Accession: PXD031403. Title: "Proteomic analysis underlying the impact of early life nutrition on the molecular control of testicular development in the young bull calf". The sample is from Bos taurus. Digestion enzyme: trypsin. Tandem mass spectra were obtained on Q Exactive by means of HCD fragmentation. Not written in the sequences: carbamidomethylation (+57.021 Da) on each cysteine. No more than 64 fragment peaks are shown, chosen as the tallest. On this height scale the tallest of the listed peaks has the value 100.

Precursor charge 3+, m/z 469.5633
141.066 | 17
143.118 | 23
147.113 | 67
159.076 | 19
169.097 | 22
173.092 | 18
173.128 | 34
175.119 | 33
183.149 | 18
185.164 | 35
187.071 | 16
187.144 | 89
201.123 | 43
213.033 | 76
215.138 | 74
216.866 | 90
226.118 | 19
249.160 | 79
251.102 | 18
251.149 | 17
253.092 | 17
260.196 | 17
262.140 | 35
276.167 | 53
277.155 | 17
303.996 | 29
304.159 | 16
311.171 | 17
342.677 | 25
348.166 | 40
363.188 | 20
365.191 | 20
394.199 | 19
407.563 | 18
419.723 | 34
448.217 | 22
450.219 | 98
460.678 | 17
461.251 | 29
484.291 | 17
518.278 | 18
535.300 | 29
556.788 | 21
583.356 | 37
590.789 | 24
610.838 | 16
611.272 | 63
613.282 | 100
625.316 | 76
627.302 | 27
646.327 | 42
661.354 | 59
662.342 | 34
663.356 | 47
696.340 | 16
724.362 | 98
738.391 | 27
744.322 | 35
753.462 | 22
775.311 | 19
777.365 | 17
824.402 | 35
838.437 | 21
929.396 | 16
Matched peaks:
- 147.113: y1
- 262.140: y2
- 363.188: y3
- 450.219: y4
- 613.282: y5
- 744.322: y6
- 929.396: y8
- 365.191: b3
- 535.300: b5
- 663.356: b6
- 173.092: y3-H2O^2+
- 348.166: b3-NH3
- 461.251: b4-NH3
- 646.327: b6-NH3
- 777.365: b7-NH3
Candidate: QVHIGQMYSTDK (99%)
Mods: none; Monoisotopic mass: 1405.6660 Da; Mass error: +1.5 ppm; Intensity explained: 27%; Bond coverage: 9 of 11; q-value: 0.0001; Order not shown by the fragments: Q1-H3